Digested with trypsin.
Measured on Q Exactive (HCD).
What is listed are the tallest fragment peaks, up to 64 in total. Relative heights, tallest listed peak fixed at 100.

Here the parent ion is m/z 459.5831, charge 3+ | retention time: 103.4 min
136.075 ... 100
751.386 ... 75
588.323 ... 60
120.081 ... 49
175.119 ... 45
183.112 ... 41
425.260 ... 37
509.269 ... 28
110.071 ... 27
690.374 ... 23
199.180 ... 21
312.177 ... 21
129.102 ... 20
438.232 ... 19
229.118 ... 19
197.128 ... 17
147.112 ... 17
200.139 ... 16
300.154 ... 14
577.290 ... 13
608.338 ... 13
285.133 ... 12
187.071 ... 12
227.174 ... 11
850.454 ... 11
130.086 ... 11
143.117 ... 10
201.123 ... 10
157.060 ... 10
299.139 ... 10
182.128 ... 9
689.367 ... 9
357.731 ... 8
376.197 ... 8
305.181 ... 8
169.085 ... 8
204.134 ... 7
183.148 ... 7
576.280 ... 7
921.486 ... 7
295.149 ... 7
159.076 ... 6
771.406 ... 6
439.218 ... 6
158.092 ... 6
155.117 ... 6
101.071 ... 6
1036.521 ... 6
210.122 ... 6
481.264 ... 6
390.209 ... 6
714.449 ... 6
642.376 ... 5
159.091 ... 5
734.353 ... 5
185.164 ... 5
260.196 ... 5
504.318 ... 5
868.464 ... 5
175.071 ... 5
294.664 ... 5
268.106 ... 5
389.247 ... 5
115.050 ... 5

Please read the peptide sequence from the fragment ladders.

Charge 3+ and m/z 459.5831 put the neutral mass of the precursor at 1375.727 Da.

Stepping through the y ions from the C-terminus, beginning from water plus a proton (19.018):
y1 175.119: +156.101 = R
y2 312.177: +137.058 = H
y3 425.260: +113.083 = L/I
y4 588.323: +163.063 = Y
y5 751.386: +163.063 = Y
y6 850.454: +99.068 = V
y7 921.486: +71.032 = A
y8 1036.521: +115.035 = D
From the final y ion to the full peptide (MH+): 340.21 = an unresolved gap

These steps get as far as <gap 340.21>DAVYYLHR, leaving the gaps open. L stands for leucine or isoleucine, which have the same mass.

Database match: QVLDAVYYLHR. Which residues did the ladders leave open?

Gap 340.21 -> QVL (340.211)
Peptide mass: 1375.725 Da (calculated).

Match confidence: 0.99
Ion assignments:
175.119: y1
312.177: y2
425.260: y3
588.323: y4
294.664: y4^2+
751.386: y5
376.197: y5^2+
850.454: y6
921.486: y7
1036.521: y8
158.092: y1-17
295.149: y2-17
734.353: y5-17
210.122: b2-18
438.232: b4-18
439.218: b4-17
509.269: b5-18
608.338: b6-18
771.406: b7-18
101.071: a1
200.139: a2
159.076: int. DA-28
187.071: int. DA
201.123: int. LD-28
229.118: int. LD
300.154: int. LDA
110.071: imm(H)
136.075: imm(Y)